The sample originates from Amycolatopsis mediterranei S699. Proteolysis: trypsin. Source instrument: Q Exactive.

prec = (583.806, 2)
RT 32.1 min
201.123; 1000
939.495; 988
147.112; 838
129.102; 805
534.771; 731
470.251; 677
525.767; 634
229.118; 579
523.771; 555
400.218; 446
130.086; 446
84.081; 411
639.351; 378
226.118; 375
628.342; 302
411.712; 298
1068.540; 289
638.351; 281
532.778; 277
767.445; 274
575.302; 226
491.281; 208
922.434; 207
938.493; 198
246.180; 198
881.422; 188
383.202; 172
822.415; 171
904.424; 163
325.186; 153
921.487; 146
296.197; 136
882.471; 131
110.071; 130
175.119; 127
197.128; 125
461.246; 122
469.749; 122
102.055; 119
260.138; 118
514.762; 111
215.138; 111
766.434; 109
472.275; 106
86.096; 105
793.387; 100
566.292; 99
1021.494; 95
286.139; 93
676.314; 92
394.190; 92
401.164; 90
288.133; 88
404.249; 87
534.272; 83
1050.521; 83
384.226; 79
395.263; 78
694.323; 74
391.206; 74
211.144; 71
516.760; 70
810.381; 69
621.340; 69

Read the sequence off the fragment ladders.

At charge 2+, a precursor m/z of 583.806 gives a neutral mass of 1165.597 Da.

y ions: C-terminus first, starting mass water plus a proton (19.018):
y1 147.112: +128.094 = K
y2 246.180: +99.068 = V
y4 404.249: +158.069 = a gap consistent with A + S, or G + T
y5 491.281: +87.032 = S
y6 638.351: +147.070 = F
y? 938.493: +300.142 = a gap consistent with H + Y, or N + W
Between the last y ion and the whole peptide (MH+): 228.11 = a gap consistent with D + L/I, or E + V, or M + P

The b ions, taken from the N-terminus, build up from a proton (1.007):
b2 229.118: +228.111 = a gap consistent with D + L/I, or E + V, or M + P
b3 286.139: +57.021 = G
b4 401.164: +115.025 = D

b 401.164 plus y 638.351 differs from the neutral mass plus two protons by 128.10 = K

Sequence with mass gaps: [228.111 Da]GDKFS[158.069 Da]VK.

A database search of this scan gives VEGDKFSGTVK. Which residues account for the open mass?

The gap of 228.111 is VE, calculated 228.111.
The gap of 158.069 is GT, calculated 158.069.
The whole peptide comes to 1165.598 Da, against 1165.597 measured.

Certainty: confident, 99%
Matched peaks: a2 (201.123) | y1 (147.112) | y1-H2O (129.102) | b2 (229.118) | y1-NH3 (130.086) | K-NH3 immonium (84.081) | y6 (638.351) | y5 (491.281) | y9 (938.493) | y2 (246.180) | y9 2+ (469.749) | E immonium (102.055) | b3 (286.139) | b4 (401.164) | y4 (404.249) | y10 2+ (534.272)